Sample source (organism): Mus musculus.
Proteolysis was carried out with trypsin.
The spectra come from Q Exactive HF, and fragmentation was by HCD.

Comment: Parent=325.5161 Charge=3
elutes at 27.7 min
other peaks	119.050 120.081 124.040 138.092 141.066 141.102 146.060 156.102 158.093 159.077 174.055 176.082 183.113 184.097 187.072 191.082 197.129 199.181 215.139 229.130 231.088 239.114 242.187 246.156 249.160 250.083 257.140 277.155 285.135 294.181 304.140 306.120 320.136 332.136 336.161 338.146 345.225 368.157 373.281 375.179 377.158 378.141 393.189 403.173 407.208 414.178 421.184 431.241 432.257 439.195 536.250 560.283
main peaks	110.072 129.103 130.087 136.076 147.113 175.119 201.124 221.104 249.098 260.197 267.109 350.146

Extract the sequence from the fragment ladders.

Since the precursor at m/z 325.5161 has charge 3+, its neutral mass is 973.526 Da.

y ions read from the C-terminal end; the starting point is water plus a proton (19.018):
y1 147.113: +128.095 = K
y2 260.197: +113.084 = L/I
y3 373.281: +113.084 = L/I
Gap from the last y ion to MH+: 601.25 = a stretch of undetermined residues

With a proton (1.007) as the starting point, the b ladder from the N-terminus reads:
b2 267.109: +266.102 = a gap that may be E + H (this step gives no order)
b3 368.157: +101.048 = T
b4 439.195: +71.038 = A

The complement of y 373.281 lies 163.07 from b 439.195: Y

Result: <266.102>TAYLLK, incomplete where a mass is shown. L stands for leucine or isoleucine, which have the same mass.

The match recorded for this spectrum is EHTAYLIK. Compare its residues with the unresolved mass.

- EH: calculated 266.102, observed 266.102
The whole peptide comes to 973.523 Da, against 973.526 measured.

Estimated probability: 99%
Fragment matches:
- 110.072: imm H
- 129.103: y(1)-18
- 130.087: y(1)-17
- 136.076: imm Y
- 147.113: y(1)
- 239.114: a(2)
- 242.187: y(2)-18
- 249.098: b(2)-18
- 249.160: YL-28 internal
- 260.197: y(2)
- 267.109: b(2)
- 277.155: YL internal
- 350.146: b(3)-18
- 368.157: b(3)
- 373.281: y(3)
- 421.184: b(4)-18
- 439.195: b(4)